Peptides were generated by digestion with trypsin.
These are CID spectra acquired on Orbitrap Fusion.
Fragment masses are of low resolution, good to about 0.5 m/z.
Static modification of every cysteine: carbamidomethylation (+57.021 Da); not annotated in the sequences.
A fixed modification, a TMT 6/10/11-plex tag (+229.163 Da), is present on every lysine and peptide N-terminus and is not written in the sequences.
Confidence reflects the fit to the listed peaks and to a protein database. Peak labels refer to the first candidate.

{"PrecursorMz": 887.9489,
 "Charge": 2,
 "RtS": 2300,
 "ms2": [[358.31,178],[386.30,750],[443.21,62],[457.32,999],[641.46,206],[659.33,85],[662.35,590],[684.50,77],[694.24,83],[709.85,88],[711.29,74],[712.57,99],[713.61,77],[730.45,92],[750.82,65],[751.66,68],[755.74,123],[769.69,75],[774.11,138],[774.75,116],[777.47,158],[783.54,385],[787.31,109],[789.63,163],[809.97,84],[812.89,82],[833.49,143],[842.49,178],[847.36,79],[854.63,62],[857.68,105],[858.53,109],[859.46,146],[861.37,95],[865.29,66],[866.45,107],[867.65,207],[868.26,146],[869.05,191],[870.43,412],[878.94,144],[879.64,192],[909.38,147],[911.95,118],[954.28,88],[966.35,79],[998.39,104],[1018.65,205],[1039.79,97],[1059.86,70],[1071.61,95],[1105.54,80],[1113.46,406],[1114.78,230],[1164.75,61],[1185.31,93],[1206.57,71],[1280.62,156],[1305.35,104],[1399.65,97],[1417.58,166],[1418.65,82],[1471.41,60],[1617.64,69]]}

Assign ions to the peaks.
662.35: y(4), 777.47: y(5), 1280.62: y(10), 1417.58: y(11), 358.31: b(1), 712.57: b(4), 998.39: b(7), 1113.46: b(8), 1399.65: b(11), 1206.57: y(9)-NH3, 694.24: b(4)-H2O, 866.45: b(6)-H2O, 684.50: a(4), 878.94: prec-H2O++, 1418.65: y(11) M+1

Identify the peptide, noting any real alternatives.
QHGCTANDANTK
ID confidence: 99%

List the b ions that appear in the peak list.
b1, b4, b7, b8 and b11.